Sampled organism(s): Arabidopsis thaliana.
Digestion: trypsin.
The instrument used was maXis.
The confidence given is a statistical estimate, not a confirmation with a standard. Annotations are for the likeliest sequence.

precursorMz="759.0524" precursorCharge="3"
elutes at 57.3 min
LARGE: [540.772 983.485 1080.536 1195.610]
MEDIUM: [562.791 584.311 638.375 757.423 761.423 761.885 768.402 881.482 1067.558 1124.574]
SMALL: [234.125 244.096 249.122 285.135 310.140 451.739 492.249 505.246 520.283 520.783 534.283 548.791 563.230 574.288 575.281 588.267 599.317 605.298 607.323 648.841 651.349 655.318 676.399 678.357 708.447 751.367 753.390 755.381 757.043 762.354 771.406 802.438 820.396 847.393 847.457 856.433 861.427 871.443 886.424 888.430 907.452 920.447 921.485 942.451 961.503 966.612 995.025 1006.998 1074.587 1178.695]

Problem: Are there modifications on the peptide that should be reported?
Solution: No modifications to list.

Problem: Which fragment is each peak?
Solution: y5 (599.317), y7 (771.406), y8 (886.424), y9 (983.485), y9++ (492.249), y10 (1080.536), y10++ (540.772), b5 (655.318), b6 (768.402), b7 (881.482), b9 (1067.558), b9++ (534.283), b10 (1124.574), b10++ (562.791), b11 (1195.610), b6-NH3 (751.367), b8-NH3 (921.485), a2 (249.122), prec-NH3+++ (753.390), int. PPD (310.140)

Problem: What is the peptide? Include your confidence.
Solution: FEQLHLLGEGAPPDATFFASK
Estimated confidence: near certain

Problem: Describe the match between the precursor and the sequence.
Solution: Referenced to the computed m/z of 759.0513, the error is +1.4 ppm.

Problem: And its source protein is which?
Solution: Brefeldin A-inhibited guanine nucleotide-exchange protein 2 (BIG2, Q9LZX8), residues 979 to 999 (not unique: other genes encoding it, 4).

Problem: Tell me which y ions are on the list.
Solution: y5, y7, y8, y9 and y10.